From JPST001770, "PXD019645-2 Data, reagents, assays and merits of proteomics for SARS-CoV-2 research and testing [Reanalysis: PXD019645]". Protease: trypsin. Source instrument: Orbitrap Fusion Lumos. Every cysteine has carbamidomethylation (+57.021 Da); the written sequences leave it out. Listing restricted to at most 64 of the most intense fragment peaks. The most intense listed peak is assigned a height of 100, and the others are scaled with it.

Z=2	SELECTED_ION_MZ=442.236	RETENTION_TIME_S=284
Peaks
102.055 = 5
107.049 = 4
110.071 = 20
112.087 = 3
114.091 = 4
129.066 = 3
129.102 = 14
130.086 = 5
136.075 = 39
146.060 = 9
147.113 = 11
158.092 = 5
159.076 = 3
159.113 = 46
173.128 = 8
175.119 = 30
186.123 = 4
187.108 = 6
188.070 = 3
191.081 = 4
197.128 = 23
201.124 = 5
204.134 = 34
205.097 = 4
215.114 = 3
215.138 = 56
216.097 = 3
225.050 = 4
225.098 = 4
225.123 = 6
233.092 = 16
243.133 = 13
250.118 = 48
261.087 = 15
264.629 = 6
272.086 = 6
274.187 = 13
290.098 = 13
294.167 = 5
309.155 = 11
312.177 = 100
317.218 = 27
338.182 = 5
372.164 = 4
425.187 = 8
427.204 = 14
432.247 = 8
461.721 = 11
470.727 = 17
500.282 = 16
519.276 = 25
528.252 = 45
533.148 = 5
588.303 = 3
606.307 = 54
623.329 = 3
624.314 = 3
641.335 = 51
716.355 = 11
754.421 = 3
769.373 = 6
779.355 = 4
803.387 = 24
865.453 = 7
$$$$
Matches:
1. ELLTDHR [secure]
Modified residues: none
Elemental formula: C37H62N12O13
Monoisotopic mass: 882.4559 Da
Share of listed intensity explained: 38%
Backbone bonds with an ion: 6 of 6
Neutral mass: 882.457 Da
Residues the ladder does not order: none
Peak labels: 312.177 [y2], 215.138 [a2], 641.335 [y5], 528.252 [y4], 175.119 [y1], 110.071 [immonium H], 427.204 [y3], 243.133 [b2], 264.629 [y4²⁺], 225.123 [b2-H2O], 102.055 [a1], 294.167 [y2-H2O], 158.092 [y1-NH3], 624.314 [y5-NH3], 754.421 [y6], 112.087 [immonium R-NH3], 623.329 [y5-H2O]